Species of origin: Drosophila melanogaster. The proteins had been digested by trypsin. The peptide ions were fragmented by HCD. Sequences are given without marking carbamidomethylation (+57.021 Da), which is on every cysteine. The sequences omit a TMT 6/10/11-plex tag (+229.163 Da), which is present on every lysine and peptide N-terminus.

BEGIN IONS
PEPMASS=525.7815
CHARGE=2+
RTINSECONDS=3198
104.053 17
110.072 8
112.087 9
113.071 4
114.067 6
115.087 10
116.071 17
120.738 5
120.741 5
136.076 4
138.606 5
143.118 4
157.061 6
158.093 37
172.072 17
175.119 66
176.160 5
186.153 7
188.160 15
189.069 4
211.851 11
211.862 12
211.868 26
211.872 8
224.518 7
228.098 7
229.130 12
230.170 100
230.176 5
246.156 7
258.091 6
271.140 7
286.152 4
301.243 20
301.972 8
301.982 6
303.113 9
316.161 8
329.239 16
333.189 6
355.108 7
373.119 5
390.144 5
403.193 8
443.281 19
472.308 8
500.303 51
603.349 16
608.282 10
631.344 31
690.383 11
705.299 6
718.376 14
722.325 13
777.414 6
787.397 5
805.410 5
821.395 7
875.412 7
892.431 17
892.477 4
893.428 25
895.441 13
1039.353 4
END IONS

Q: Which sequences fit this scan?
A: VNGMSSAR
Posterior probability: 0.99

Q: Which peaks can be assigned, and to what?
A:
y1	175.119
y2	246.156
y3	333.189
y6	608.282
y7	722.325
b1	329.239
b2	443.281
b3	500.303
b4	631.344
b5	718.376
b6	805.410
y1-NH3	158.093
y2-NH3	229.130
y3-NH3	316.161
y4-NH3	403.193
y7-NH3	705.299
b6-H2O	787.397
a1	301.243
a3	472.308
a4	603.349
a5	690.383
a6	777.414
int NG	172.072
int GM	189.069
int NGM	303.113
int NGMS	390.144
Imm-M	104.053
Imm-R-NH3	112.087
cleaved tag	230.170

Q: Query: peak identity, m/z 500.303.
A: The ion observed at m/z 500.303 is b3. It represents the first 3 residues (VNG), charge 1+.

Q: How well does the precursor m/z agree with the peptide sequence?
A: Calc. m/z 525.7818, error -0.6 ppm.

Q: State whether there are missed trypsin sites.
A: Missed sites: 0.